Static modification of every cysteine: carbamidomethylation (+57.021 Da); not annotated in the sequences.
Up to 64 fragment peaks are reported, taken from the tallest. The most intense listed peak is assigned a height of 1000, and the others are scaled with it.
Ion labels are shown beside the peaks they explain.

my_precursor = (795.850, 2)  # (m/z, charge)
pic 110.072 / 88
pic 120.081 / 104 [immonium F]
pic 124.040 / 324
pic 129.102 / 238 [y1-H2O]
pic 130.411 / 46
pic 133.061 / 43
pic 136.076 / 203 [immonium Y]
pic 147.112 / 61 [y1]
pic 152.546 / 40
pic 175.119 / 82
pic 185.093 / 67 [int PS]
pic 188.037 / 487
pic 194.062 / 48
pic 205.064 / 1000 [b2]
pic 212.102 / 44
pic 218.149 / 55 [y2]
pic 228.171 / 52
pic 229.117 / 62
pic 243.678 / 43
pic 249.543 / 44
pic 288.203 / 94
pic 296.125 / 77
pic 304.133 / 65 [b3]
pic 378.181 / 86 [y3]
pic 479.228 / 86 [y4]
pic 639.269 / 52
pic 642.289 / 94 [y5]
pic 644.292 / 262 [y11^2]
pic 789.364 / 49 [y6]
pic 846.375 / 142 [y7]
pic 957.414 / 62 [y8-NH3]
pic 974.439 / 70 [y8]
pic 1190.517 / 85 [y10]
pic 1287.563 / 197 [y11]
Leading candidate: GM(+15.99)VPSEQGFYTCAK
P(correct): 99%
Calculated monoisotopic mass: 1589.6854 Da | Backbone bonds with an ion: 11 of 13 | Protein match: Complement component C6 (CO6, C0H9G0) | Species: Salmo salar | Neutral mass: 1589.685 Da | Order not fixed by the main ion series: G1-M2, S5-E6

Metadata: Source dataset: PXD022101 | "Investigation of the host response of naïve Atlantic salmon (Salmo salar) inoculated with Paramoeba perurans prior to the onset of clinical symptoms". The sample is from Salmo salar. Digest: trypsin. The peptide ions were fragmented by HCD; the mass spectrometer was Q Exactive.